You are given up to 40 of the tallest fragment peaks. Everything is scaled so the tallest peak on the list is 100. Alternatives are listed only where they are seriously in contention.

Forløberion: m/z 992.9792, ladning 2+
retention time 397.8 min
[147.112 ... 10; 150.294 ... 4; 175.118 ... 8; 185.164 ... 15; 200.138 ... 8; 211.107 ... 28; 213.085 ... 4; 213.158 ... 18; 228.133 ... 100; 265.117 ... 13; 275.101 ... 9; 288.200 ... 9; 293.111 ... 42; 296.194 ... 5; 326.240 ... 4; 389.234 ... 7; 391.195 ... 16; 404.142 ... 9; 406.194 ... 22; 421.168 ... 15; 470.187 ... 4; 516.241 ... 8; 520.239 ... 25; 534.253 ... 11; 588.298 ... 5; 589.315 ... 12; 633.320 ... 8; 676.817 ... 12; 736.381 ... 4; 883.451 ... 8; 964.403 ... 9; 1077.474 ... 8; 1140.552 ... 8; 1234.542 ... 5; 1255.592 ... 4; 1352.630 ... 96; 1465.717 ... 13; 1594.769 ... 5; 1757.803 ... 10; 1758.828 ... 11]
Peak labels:
m/z 147.112: y1
m/z 389.234: y3
m/z 589.315: y5
m/z 736.381: y6
m/z 883.451: y7
m/z 1140.552: y9
m/z 1352.630: y11
m/z 676.817: y11^2
m/z 1465.717: y12
m/z 1594.769: y13
m/z 1757.803: y14
m/z 228.133: b2
m/z 391.195: b3
m/z 520.239: b4
m/z 633.320: b5
m/z 211.107: b2-17
m/z 200.138: a2
m/z 213.085: int(PD)
m/z 265.117: int(YE-28)
m/z 275.101: int(YE-18)
m/z 293.111: int(YE)
m/z 406.194: int(YEL)
m/z 421.168: int(QYE)
m/z 470.187: int(PDEQ)
m/z 534.253: int(QYEL)
Peptide: VQYELPDEQFFAELEK (firm, 99%)
Molecular formula: C92H133N19O30; Calculated monoisotopic mass: 1983.9466 Da; Precursor error: -1.4 ppm; Intensity explained: 80%; Cleavages seen: 10 of 15; Precursor neutral mass: 1983.944 Da; Stretches of unproven order: V1-Q2, P6-D7, E8-Q9, A12-E13, L14-E15

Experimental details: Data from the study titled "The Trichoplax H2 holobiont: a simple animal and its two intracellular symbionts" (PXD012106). Biological source: Trichoplax sp. H2. Conditions of this sample: material: whole animals. The protease used was trypsin. MS2 spectra: HCD, acquired on Q Exactive.